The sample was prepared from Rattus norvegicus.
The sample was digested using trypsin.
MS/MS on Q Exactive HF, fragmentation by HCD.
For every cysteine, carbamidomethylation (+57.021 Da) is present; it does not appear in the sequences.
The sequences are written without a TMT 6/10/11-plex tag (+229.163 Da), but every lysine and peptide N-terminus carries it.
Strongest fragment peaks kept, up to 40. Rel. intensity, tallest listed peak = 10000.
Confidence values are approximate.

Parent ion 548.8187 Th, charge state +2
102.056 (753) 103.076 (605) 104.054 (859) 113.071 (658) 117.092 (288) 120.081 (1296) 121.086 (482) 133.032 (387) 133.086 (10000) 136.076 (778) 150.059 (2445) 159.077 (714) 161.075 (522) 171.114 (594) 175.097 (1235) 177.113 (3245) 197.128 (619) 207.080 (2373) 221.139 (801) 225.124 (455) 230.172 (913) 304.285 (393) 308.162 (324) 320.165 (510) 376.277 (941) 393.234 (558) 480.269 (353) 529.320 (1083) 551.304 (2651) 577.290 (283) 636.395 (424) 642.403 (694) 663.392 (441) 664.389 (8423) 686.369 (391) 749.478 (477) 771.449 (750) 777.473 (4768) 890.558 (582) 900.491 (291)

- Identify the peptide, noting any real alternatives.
  YSALILGM
Certainty: confident
Close rivals: nothing close

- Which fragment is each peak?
  104.054 = M immonium, 136.076 = Y immonium, 150.059 = y1, 159.077 = internal SA, 171.114 = internal LG, 207.080 = y2, 230.172 = cleaved tag, 320.165 = y3, 393.234 = b1, 480.269 = b2, 551.304 = b3, 636.395 = a4, 664.389 = b4, 749.478 = a5, 777.473 = b5, 890.558 = b6